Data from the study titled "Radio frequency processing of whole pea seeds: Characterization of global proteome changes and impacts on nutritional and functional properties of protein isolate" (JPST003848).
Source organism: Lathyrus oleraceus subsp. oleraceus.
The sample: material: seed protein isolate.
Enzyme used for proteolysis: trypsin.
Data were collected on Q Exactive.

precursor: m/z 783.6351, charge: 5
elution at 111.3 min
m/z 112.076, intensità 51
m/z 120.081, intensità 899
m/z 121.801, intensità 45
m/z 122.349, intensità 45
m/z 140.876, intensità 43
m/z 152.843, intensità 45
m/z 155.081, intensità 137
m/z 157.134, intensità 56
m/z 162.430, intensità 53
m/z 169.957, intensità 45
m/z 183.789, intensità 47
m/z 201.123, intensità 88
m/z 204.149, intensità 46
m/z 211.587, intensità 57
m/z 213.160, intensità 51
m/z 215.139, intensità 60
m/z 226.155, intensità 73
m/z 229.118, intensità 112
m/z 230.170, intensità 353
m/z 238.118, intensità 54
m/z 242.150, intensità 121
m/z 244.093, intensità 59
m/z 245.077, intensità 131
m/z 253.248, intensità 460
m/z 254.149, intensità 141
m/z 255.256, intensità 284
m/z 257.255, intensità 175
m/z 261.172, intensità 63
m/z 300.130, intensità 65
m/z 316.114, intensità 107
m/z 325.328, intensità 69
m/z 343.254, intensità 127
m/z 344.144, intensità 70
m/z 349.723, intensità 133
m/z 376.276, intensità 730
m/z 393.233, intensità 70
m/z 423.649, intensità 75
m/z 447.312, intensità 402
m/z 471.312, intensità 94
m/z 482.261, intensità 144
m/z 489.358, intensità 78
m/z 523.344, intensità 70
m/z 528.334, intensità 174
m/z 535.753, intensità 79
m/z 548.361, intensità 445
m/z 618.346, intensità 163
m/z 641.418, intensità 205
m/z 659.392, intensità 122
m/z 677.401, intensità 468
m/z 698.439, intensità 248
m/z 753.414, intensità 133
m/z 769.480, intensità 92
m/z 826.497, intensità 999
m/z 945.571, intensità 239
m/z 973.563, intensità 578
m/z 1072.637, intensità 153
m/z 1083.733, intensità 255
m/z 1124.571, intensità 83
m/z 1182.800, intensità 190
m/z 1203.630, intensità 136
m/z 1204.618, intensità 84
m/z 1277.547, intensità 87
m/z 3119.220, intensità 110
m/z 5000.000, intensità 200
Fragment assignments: 376.276 y1 +K[TMT6plex]; 447.312 y2 +A; 548.361 y3 +T; 677.401 y4 +E; 343.254 b1 +[TMT6plex]-I; 471.312 b2 +Q; 528.334 b3 +G; 641.418 b4 +I; 698.439 b5 +G; 769.480 b6 +A; 826.497 b7 +G; 973.563 b8 +F; 1072.637 b9 +V; 659.392 y4-18; 945.571 a8; 155.081 internal PG; 201.123 internal IS; 213.160 internal VL; 229.118 internal LD; 242.150 internal IQ; 245.077 internal DE; 254.149 internal VPG; 316.114 internal DEA; 344.144 internal DEV; 482.261 internal PGVLD; 120.081 immonium F; 230.170 intact tag
Peptide: [TMT6plex]-IQGIGAGFVPGVLDTGLIDEVIQISSDEAIETAK[TMT6plex] [good]
Mods: a TMT 6/10/11-plex tag on the N-terminus and a TMT 6/10/11-plex tag on K34
Chemical formula: C169[13C]8H291N39[15N]2O57
Calculated mass: 3913.1342 Da
Precursor error: +1.3 ppm
Explained intensity: 66%
Protein match: Cysteine synthase (KIW84_046431, A0A9D5AYL8)
Protein positions: 226-259
Precursor neutral mass: 3913.139 Da